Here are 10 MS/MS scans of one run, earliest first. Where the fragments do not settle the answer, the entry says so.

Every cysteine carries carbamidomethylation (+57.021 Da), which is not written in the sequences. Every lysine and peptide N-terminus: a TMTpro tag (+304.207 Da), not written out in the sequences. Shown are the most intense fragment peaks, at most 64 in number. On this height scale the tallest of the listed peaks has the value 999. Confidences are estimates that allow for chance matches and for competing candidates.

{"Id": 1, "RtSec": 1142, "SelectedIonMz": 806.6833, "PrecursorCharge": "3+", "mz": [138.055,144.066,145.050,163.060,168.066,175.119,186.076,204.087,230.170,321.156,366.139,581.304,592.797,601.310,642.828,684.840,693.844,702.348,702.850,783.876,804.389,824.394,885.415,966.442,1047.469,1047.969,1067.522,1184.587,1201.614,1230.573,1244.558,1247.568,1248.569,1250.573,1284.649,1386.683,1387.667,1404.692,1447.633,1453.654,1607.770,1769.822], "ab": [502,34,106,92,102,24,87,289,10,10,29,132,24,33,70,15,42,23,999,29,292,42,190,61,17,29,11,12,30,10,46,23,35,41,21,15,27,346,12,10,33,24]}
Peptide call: SN[Glycan:HexNAc2Hex5]DSGVYR
Match confidence: 0.90
Matched peaks: 702.850 [Y1++] | 138.055 [HexNAc fragment oxonium] | 1404.692 [Y1] | 804.389 [Y2++] | 204.087 [HexNAc oxonium] | 885.415 [Y3++] | 581.304 [y5] | 168.066 [HexNAc-2H2O oxonium] | 186.076 [HexNAc-H2O oxonium] | 966.442 [Y4++] | 144.066 [HexNAc fragment oxonium] | 601.310 [Y0++] | 1607.770 [Y2] | 1201.614 [Y0] | 1047.969 [Y5++ 13C] | 366.139 [HexHexNAc oxonium] | 1769.822 [Y3] | 175.119 [y1] | 1047.469 [Y5++] | 321.156 [y2-NH3]

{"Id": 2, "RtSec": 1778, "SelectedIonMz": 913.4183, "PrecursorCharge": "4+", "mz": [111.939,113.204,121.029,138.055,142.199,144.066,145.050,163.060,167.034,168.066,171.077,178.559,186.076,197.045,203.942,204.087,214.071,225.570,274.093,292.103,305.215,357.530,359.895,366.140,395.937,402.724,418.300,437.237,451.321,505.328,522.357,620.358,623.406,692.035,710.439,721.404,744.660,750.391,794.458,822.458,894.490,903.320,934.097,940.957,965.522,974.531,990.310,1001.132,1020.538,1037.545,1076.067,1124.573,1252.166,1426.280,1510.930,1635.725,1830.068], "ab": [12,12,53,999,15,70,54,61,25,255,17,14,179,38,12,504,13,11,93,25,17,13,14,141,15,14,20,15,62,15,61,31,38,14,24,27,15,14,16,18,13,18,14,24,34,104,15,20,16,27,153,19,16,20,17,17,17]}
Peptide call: LSDTTSQSNSTAK plus an N-glycan near 1703 Da; its composition is open
Match confidence: 0.90
Matched peaks: 138.055 [HexNAc fragment oxonium] | 204.087 [HexNAc oxonium] | 168.066 [HexNAc-2H2O oxonium] | 186.076 [HexNAc-H2O oxonium] | 1076.067 [Y1++] | 366.140 [HexHexNAc oxonium] | 974.531 [Y0++] | 144.066 [HexNAc fragment oxonium] | 451.321 [y1] | 522.357 [y2] | 623.406 [y3] | 620.358 [b3] | 1037.545 [b7] | 721.404 [b4] | 710.439 [y4] | 418.300 [b1] | 1124.573 [b8] | 822.458 [b5] | 305.215 [intact tag] | 794.458 [a5] | 505.328 [b2] | 894.490 [y6-NH3]

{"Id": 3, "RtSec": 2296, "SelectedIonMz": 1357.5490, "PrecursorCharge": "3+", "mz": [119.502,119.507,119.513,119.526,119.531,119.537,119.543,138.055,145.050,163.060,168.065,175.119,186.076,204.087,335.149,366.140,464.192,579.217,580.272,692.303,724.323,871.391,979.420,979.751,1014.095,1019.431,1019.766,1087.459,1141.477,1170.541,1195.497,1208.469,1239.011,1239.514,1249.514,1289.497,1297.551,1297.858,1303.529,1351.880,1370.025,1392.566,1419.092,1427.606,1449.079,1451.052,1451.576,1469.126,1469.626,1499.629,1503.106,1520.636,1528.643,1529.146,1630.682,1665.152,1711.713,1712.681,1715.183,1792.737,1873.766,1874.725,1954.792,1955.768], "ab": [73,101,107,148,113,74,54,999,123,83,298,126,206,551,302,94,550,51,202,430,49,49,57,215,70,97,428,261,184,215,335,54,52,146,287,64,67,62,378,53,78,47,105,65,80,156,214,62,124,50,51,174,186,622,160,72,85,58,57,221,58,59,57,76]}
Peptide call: no reliable match

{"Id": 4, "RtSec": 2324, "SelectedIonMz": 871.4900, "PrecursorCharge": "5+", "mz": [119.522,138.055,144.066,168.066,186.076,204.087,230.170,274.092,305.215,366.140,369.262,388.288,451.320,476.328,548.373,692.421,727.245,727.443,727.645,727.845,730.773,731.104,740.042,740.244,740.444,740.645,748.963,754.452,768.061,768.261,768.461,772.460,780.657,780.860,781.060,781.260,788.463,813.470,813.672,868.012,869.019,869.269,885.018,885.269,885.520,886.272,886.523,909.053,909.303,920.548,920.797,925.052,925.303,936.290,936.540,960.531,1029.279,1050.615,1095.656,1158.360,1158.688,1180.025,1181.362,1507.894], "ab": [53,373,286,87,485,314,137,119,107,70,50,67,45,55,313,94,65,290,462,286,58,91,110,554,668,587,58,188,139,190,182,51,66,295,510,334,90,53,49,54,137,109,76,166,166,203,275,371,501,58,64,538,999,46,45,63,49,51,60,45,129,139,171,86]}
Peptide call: no peptide assigned

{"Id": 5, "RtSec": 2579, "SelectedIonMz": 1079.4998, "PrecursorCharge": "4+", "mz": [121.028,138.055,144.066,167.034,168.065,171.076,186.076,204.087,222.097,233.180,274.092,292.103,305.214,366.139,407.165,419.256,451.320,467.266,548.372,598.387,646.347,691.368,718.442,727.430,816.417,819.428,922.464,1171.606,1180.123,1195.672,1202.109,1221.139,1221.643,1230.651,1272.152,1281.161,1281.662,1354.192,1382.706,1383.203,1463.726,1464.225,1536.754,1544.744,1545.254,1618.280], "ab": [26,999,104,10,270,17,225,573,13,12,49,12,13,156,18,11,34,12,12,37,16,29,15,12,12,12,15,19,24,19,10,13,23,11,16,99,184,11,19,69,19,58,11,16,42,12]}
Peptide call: DRDQPNVSAACLEFK carrying about 1956 Da of N-glycan of unsettled composition, taking the precursor as the M+1 isotope peak
Match confidence: 0.90
Matched peaks: 138.055 [HexNAc fragment oxonium] | 204.087 [HexNAc oxonium] | 168.065 [HexNAc-2H2O oxonium] | 186.076 [HexNAc-H2O oxonium] | 1281.662 [Y1++ 13C] | 366.139 [HexHexNAc oxonium] | 144.066 [HexNAc fragment oxonium] | 1281.161 [Y1++] | 1464.225 [Y3++ 13C] | 1545.254 [Y4++ 13C] | 598.387 [y2] | 451.320 [y1] | 691.368 [b3] | 1463.726 [Y3++] | 1382.706 [Y2++] | 1544.744 [Y4++] | 305.214 [intact tag] | 816.417 [b12++] | 819.428 [b4] | 727.430 [y3] | 1354.192 [Y1+Fuc++]

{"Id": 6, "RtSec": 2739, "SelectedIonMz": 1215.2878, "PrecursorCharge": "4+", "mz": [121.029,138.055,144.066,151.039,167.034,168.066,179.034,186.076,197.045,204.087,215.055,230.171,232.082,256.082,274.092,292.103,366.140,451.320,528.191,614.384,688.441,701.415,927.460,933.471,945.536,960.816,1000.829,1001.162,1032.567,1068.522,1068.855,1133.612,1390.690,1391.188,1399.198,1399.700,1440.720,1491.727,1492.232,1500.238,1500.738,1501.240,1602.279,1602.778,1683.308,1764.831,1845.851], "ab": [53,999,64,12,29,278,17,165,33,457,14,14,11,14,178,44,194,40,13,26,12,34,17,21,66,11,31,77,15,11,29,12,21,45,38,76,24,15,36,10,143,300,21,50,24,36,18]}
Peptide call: LRNPCTSEQNCTSPFSYK with an N-glycan of about 2061 Da, composition not settled
Match confidence: 0.90
Matched peaks: 138.055 [HexNAc fragment oxonium] | 204.087 [HexNAc oxonium] | 1501.240 [Y1++ 13C] | 168.066 [HexNAc-2H2O oxonium] | 366.140 [HexHexNAc oxonium] | 186.076 [HexNAc-H2O oxonium] | 1500.738 [Y1++] | 1001.162 [Y1+++ 13C] | 1399.700 [Y0++ 13C] | 945.536 [b5] | 144.066 [HexNAc fragment oxonium] | 1602.778 [Y2++ 13C] | 451.320 [y1] | 1399.198 [Y0++] | 701.415 [y3] | 1000.829 [Y1+++] | 1068.855 [Y2+++ 13C] | 614.384 [y2] | 1683.308 [Y3++] | 1602.279 [Y2++] | 1032.567 [y6] | 528.191 [Hex2HexNAc oxonium] | 1133.612 [b7] | 688.441 [b3] | 1068.522 [Y2+++]

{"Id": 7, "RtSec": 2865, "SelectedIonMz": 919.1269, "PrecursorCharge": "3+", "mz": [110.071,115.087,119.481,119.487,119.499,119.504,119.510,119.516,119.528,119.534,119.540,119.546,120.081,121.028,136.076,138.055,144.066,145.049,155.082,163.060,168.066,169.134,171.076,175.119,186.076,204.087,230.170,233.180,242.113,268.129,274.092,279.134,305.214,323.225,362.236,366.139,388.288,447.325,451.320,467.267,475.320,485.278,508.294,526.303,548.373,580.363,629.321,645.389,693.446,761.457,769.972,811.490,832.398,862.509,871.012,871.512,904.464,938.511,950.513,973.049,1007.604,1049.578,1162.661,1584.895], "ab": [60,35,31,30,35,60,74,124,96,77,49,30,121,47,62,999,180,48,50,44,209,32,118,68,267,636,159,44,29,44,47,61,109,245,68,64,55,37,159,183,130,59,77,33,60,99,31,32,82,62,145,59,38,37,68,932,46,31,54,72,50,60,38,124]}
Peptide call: N[Glycan:HexNAc2Hex5]ISQVLEK
Match confidence: 0.90
Matched peaks: 138.055 [HexNAc fragment oxonium] | 871.512 [Y1++] | 204.087 [HexNAc oxonium] | 186.076 [HexNAc-H2O oxonium] | 168.066 [HexNAc-2H2O oxonium] | 144.066 [HexNAc fragment oxonium] | 451.320 [y1] | 769.972 [Y0++] | 305.214 [intact tag] | 580.363 [y2] | 693.446 [y3] | 973.049 [Y2++] | 366.139 [HexHexNAc oxonium] | 1007.604 [y6]

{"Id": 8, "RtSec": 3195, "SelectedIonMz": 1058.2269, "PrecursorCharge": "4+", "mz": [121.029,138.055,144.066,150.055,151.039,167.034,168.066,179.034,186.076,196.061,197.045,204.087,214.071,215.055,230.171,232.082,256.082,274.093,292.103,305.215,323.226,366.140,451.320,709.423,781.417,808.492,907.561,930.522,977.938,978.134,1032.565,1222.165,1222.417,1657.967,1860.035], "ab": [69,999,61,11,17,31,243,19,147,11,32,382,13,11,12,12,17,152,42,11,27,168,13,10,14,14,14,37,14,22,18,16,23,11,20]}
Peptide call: not identified

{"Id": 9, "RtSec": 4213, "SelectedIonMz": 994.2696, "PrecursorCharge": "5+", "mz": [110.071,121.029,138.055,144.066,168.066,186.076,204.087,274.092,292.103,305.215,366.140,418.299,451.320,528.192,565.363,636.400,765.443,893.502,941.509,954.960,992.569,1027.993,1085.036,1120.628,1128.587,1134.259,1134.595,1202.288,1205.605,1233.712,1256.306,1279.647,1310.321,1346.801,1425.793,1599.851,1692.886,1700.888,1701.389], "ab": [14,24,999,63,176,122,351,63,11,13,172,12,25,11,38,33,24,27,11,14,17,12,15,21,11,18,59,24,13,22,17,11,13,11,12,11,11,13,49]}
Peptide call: no reliable match

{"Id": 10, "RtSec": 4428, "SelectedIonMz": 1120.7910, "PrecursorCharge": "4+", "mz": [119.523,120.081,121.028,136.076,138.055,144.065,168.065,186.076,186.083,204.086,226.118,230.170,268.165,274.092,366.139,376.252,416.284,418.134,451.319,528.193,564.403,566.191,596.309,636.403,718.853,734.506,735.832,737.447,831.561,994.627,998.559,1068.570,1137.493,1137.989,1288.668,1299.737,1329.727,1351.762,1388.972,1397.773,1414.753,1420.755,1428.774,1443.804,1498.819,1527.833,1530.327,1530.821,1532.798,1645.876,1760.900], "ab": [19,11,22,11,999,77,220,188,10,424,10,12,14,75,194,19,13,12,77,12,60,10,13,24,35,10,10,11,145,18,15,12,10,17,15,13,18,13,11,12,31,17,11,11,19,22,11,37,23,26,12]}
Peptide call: AFITN[Glycan:HexNAc4Hex5]FSMIIDGM[Oxidation]TYPGIIK via the M+1 peak
Match confidence: 0.90
Matched peaks: 138.055 [HexNAc fragment oxonium] | 204.086 [HexNAc oxonium] | 168.065 [HexNAc-2H2O oxonium] | 366.139 [HexHexNAc oxonium] | 186.076 [HexNAc-H2O oxonium] | 831.561 [y5] | 144.065 [HexNAc fragment oxonium] | 451.319 [y1] | 564.403 [y2] | 1530.821 [Y1++ 13C] | 1414.753 [y10] | 636.403 [b3] | 1527.833 [y11] | 376.252 [b1] | 1329.727 [b9] | 994.627 [y6] | 998.559 [b6] | 268.165 [PGI internal] | 416.284 [y5++] | 1299.737 [y9] | 528.193 [Hex2HexNAc oxonium] | 1068.570 [b7-NH3] | 1530.327 [Y1++] | 136.076 [imm. Y] | 1428.774 [Y0++] | 737.447 [b4] | 120.081 [imm. F] | 734.506 [y4]

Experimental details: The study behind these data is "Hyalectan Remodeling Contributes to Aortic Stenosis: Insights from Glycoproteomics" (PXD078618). The sample was sourced from Homo sapiens. Conditions of this sample: material: aortic valve leaflet; extract: guanidine HCl extract, glycopeptide enriched (HILIC-Z); multiplexed groups: control valve, noncalcified and calcified regions of diseased valve, pooled reference. Enzyme: trypsin. These are HCD spectra acquired on Orbitrap Ascend.